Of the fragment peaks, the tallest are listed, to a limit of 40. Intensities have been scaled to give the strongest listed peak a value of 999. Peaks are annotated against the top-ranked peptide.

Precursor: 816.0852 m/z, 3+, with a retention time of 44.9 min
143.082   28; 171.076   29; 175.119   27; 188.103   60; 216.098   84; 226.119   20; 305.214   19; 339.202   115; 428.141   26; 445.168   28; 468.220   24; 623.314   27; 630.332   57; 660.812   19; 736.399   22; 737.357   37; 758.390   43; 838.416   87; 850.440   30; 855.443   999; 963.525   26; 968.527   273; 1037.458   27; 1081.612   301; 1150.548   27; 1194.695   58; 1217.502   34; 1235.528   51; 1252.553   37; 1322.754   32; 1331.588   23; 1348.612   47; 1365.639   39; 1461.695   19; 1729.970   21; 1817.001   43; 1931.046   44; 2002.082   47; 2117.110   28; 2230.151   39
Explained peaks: 175.119 y1 +R, 630.332 y5, 758.390 y6 +Q, 855.443 y7 +P, 968.527 y8 +I, 1081.612 y9 +I, 1194.695 y10 +I, 1322.754 y11 +Q, 1252.553 b9, 1365.639 b10 +I, 838.416 y7-NH3, 1235.528 b9-NH3, 1348.612 b10-NH3, 1461.695 b11-NH3, 188.103 int(TN-CO), 216.098 int(TN), 226.119 int(PQ), 339.202 int(IPQ), 468.220 int(PQNQ), 305.214 intact tag
Likeliest peptide: [TMTpro]-NTNDANSCQIIIPQNQVNR
Match probability: 90%
Calculated monoisotopic mass: 2445.2355 Da; Mass error: -0.7 ppm; Intensity explained: 80%

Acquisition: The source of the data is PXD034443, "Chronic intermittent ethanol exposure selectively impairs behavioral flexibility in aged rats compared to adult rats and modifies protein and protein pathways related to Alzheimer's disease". Biological source: Rattus norvegicus. enzyme=trypsin. Mass spectrometer: Q Exactive HF.